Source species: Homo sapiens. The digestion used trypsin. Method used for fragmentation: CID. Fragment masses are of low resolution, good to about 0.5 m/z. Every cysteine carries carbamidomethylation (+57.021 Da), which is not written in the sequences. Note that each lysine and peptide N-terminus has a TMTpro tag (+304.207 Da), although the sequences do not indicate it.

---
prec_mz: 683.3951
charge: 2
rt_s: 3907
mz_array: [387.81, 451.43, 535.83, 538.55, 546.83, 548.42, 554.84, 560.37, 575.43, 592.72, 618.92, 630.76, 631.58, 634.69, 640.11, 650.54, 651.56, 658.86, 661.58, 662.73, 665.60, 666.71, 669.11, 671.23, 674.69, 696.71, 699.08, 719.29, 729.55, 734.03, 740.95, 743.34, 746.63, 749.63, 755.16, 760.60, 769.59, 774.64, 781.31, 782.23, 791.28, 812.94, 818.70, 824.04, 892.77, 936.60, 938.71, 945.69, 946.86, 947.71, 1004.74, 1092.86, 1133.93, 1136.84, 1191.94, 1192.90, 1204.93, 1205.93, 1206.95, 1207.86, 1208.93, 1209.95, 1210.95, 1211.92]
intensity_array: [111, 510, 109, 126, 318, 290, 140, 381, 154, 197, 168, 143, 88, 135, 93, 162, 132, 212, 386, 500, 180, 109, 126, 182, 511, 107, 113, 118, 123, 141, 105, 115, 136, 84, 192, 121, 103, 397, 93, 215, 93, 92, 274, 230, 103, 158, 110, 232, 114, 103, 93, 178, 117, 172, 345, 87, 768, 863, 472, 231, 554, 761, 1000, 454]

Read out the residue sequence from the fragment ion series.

At charge 2+, a precursor m/z of 683.3951 gives a neutral mass of 1364.776 Da.

y series | from C-terminus | start H2O + H+ (19.018):
y 818.70: +799.68 = a stretch of undetermined residues
y 947.71: +129.01 = E
y 1004.74: +57.03 = G
Gap from the last y ion to MH+: 361.04 = G with the terminal +304.21

b series (read from the N-terminus; start 1.007, a proton):
b 548.42: +547.41 = maybe D + Q, or E + N, or G + W, or R + S, after taking off the terminal +304.21; order not shown
b 661.58: +113.16 = L/I
b 774.64: +113.06 = L/I
b 945.69: +171.05 = maybe G + N; order not shown
b 1092.86: +147.17 = F
b 1191.94: +99.08 = V
Taking water and the last b ion from MH+ leaves 155.83 = R

Sequence with mass gaps: GGELL(171.05 Da)FVR. Any L could be I.

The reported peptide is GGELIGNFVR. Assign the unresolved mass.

Gap 171.05 -> GN (171.064)
The peptide's calculated mass is 1364.774 Da.

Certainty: very high
Identified fragments: 548.42 b3, 575.43 y5-NH3, 661.58 b4, 674.69 prec-H2O²⁺, 746.63 a5, 774.64 b5, 818.70 y7, 945.69 b7, 946.86 b7 iso1, 947.71 y8, 1004.74 y9, 1092.86 b8, 1191.94 b9, 1192.90 b9 iso1